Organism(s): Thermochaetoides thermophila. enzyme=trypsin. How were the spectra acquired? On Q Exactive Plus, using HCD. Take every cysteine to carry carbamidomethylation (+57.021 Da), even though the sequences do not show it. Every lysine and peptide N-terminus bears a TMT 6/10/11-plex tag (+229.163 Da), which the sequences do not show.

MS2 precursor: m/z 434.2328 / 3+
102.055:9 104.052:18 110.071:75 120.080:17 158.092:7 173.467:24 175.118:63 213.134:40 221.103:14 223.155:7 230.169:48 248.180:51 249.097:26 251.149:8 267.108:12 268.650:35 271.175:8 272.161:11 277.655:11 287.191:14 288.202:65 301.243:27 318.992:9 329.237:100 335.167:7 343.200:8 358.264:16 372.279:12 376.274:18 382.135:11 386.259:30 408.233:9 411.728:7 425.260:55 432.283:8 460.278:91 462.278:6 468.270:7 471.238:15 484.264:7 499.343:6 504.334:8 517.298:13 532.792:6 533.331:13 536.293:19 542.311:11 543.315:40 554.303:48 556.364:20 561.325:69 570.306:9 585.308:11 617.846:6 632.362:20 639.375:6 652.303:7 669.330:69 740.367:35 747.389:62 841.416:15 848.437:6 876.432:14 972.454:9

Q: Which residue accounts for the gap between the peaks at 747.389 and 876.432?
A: The match is glutamate (E): gap 129.043, residue mass 129.043.

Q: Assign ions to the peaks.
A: 329.237 is b1, 460.278 is b2, 110.071 is immonium H, 561.325 is b3, 669.330 is y5, 288.202 is y2, 175.118 is y1, 747.389 is b5, 425.260 is y3, 554.303 is y4, 230.169 is whole tag, 213.134 is y3²⁺, 543.315 is b3-H2O, 268.650 is y4-H2O²⁺, 740.367 is y6, 301.243 is a1, 249.097 is int. EH-H2O, 632.362 is b4, 536.293 is y4-H2O, 104.052 is immonium M, 841.416 is y7, 876.432 is b6, 533.331 is a3, 267.108 is int. EH, 382.135 is int. DEH, 277.655 is y4²⁺, 408.233 is y3-NH3, 972.454 is y8, 102.055 is immonium E, 251.149 is int. HL, 271.175 is y2-NH3, 432.283 is a2, 158.092 is y1-NH3, 223.155 is int. HL-CO, 335.167 is y5²⁺, 652.303 is y5-NH3, 848.437 is a6

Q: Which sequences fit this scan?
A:
  VMTADEHLR (0.99)